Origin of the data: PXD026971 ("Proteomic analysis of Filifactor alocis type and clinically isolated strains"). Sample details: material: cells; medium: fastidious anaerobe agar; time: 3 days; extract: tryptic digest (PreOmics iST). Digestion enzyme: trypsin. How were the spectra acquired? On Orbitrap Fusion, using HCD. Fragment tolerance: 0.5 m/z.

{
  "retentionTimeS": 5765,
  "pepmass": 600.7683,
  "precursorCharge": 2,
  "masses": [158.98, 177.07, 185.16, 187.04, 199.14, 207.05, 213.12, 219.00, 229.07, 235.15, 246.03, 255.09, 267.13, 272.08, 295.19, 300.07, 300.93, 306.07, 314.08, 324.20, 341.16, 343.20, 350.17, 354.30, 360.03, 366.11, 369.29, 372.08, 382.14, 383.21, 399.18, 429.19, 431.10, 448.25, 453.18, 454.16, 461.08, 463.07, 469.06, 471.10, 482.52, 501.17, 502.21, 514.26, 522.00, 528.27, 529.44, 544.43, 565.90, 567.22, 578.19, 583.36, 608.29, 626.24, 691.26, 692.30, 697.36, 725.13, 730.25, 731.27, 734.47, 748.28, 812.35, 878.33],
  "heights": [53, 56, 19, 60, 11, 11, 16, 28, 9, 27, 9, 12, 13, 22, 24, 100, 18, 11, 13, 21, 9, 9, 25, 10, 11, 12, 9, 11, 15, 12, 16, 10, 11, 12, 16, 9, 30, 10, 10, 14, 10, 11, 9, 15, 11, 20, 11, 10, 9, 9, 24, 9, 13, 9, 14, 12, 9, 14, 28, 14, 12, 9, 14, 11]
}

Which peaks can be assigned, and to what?
177.07 [y2], 324.20 [y3], 471.10 [y4], 187.04 [b2], 300.07 [b3], 399.18 [b4], 528.27 [b5], 730.25 [b7], 306.07 [y3-H2O], 453.18 [y4-H2O], 158.98 [a2], 272.08 [a3], 731.27 [b7 13C]

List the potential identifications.
DAIVEMAM[+15.9949]FSA
Confidence: secure, 98%